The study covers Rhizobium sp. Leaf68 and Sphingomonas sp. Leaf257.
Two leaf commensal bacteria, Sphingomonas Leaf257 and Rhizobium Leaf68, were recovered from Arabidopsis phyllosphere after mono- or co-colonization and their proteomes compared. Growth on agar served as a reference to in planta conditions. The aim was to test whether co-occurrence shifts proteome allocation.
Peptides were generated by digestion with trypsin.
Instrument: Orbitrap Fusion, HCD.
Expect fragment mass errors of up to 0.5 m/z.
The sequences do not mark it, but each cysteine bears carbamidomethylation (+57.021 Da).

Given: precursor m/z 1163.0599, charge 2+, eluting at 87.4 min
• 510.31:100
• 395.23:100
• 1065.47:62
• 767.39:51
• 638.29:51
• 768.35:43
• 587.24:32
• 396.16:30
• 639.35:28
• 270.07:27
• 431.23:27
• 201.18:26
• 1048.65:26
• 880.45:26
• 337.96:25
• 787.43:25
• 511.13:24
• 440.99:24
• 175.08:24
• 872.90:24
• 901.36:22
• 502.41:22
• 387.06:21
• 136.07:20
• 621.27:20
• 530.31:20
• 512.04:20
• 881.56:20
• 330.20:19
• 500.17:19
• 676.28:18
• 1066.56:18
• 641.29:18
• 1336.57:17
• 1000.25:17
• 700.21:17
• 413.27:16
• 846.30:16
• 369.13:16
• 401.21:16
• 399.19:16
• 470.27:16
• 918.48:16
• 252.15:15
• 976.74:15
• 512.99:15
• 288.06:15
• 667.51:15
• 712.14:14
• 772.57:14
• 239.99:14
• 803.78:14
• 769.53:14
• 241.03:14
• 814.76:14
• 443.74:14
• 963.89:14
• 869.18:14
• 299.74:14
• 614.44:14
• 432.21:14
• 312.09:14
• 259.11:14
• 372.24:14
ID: VTSLEEQMAGLTGQIEQN(+0.98)GYR
How sure: 0.95
Other contenders: n/a
Modified residues: deamidation on N18; Molecular formula: C97H157N27O37S; Monoisotopic mass: 2324.0954 Da; Backbone bonds with an ion: 14 of 20; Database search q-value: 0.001; From protein: TolA-binding protein (N4G62_16135, A0ABU5LUF2); Position in protein: 81-101; Observed mass: 2324.105 Da; Residues the ladder does not order: V1-T2, E6-Q7, G10-T12, G13-Q14, G19-Y20
Matched peaks:
• 510.31:100 y4
• 395.23:100 y3
• 1065.47:62 y9
• 767.39:51 y6
• 638.29:51 y5
• 768.35:43 none
• 587.24:32 none
• 396.16:30 y3 M+1
• 639.35:28 y5 M+1
• 270.07:27 none
• 431.23:27 none
• 201.18:26 b2
• 1048.65:26 none
• 880.45:26 y7
• 337.96:25 none
• 787.43:25 b7
• 511.13:24 y4 M+1
• 440.99:24 none
• 175.08:24 y1
• 872.90:24 none
• 901.36:22 b8-NH3
• 502.41:22 a5
• 387.06:21 none
• 136.07:20 imm Y
• 621.27:20 y5-NH3
• 530.31:20 b5
• 512.04:20 none
• 881.56:20 none
• 330.20:19 none
• 500.17:19 none
• 676.28:18 none
• 1066.56:18 y9 M+1
• 641.29:18 b6-H2O
• 1336.57:17 y12
• 1000.25:17 none
• 700.21:17 none
• 413.27:16 none
• 846.30:16 none
• 369.13:16 none
• 401.21:16 b4
• 399.19:16 none
• 470.27:16 none
• 918.48:16 b8
• 252.15:15 none
• 976.74:15 none
• 512.99:15 none
• 288.06:15 b3
• 667.51:15 none
• 712.14:14 none
• 772.57:14 none
• 239.99:14 none
• 803.78:14 none
• 769.53:14 none
• 241.03:14 none
• 814.76:14 none
• 443.74:14 none
• 963.89:14 none
• 869.18:14 none
• 299.74:14 none
• 614.44:14 none
• 432.21:14 none
• 312.09:14 none
• 259.11:14 none
• 372.24:14 none